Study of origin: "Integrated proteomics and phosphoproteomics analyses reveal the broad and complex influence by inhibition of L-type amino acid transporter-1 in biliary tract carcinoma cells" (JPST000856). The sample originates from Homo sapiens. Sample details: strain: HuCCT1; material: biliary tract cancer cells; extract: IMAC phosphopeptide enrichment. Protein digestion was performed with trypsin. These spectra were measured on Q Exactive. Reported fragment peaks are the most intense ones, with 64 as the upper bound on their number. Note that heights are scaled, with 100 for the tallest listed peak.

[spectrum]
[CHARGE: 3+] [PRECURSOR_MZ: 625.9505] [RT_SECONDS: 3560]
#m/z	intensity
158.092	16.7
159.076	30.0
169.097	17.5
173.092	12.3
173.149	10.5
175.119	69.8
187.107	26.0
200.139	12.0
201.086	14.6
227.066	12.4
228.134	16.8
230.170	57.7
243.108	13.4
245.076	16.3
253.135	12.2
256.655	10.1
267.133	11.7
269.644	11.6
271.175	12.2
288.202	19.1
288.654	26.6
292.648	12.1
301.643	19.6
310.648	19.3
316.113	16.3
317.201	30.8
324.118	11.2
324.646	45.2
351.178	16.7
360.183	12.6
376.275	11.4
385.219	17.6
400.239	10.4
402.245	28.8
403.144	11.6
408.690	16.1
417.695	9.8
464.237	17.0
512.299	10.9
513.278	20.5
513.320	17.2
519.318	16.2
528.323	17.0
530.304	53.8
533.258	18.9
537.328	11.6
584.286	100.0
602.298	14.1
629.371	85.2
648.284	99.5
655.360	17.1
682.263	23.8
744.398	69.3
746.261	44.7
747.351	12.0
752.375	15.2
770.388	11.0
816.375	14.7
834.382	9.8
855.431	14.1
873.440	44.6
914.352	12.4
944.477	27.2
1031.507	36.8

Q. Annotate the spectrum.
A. b(4)-H3PO4 648.284; y(5) 629.371; y(1) 175.119; y(6) 744.398; tag ion 230.170; y(4) 530.304; b(4) 746.261; y(7) 873.440; y(9) 1031.507; b(1) 317.201; internal-SA 159.076; y(3) 402.245; y(8) 944.477; internal-VS 187.107; b(4)-CH4SO 682.263; y(4)-NH3 513.278; y(2) 288.202; b(3)-H3PO4 533.258; y(3)-NH3 385.219; internal-VS-H2O 169.097; b(2) 464.237; internal-VQ 228.134; y(1)-NH3 158.092; internal-ED 245.076; internal-AED 316.113; internal-AE 201.086; y(7)-H2O 855.431; internal-QN 243.108; b(6)-H2O 914.352; internal-ED-H2O 227.066; internal-AE-CO 173.092; y(2)-NH3 271.175; internal-VQ-CO 200.139; b(5)-H3PO4 747.351; internal-SAED 403.144; b(2)-CH4SO 400.239; b(6)-H3PO4 834.382

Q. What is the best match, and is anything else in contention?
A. (tmt)-SM(ox)S(ph)DVSAEDVQNLR (prob. 99%)

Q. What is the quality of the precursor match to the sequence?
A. Calculation gives m/z 625.9501, hence an error of +0.7 ppm.

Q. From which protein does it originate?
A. LIM domain only protein 7 (LMO7, Q8WWI1), residues 704 to 717.

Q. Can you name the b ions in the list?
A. b1, b2 and b4.